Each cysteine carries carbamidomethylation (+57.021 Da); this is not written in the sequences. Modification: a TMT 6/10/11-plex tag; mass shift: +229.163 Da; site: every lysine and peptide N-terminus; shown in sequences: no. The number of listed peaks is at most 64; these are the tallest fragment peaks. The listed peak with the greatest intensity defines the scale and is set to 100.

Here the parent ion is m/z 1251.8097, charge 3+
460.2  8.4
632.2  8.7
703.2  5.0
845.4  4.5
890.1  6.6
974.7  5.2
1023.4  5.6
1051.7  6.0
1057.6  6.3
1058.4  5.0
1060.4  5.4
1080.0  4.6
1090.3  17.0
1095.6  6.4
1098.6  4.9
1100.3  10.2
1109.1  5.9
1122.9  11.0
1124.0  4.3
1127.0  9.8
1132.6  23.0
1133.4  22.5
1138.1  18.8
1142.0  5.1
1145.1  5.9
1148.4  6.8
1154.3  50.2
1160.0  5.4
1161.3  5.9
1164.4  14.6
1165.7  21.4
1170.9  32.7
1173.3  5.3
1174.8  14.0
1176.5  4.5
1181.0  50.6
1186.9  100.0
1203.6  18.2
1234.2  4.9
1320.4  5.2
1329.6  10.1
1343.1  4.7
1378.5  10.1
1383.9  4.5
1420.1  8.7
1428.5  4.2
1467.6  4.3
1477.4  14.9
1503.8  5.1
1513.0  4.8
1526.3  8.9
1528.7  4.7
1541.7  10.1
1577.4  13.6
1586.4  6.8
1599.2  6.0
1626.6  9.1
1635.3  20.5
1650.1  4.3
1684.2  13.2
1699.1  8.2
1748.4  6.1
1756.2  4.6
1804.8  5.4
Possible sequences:
#1 DDGDEEGLLT(ph)HS(ph)EEELEHSQDT(ph)DAEDGALQ | 0.65
#2 DDGDEEGLLT(ph)HS(ph)EEELEHS(ph)QDTDAEDGALQ | 0.25
Localization is not certain.
Source protein: RNA-binding protein Raly (Raly, Q64012) | Position in protein: 283-312 | Observed mass: 3752.407 Da
Annotation (best match):
mz,ion
703.2,y7
460.2,b2
1060.4,b8
1173.3,b9
1023.4,b15++
1320.4,b20++
1526.3,b23++
1626.6,b25++
1165.7,b28+++
845.4,b13-H3PO4++
1095.6,b17-H3PO4++
1164.4,b18-H3PO4++
1477.4,b23-H3PO4++
1090.3,b26-H3PO4+++
1109.1,b27-H3PO4+++
1699.1,b28-H3PO4++
1170.9,b29-H3PO4+++
632.2,y6 or b4
1122.9,b26+++ or y19-H2O++
1577.4,y14-H2O or b25-H3PO4++

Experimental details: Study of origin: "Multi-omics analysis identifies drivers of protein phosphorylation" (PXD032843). The sample material stems from Mus musculus. Proteins were digested with trypsin. Spectra were acquired by CID fragmentation. Fragment masses are of low resolution, good to about 0.5 m/z.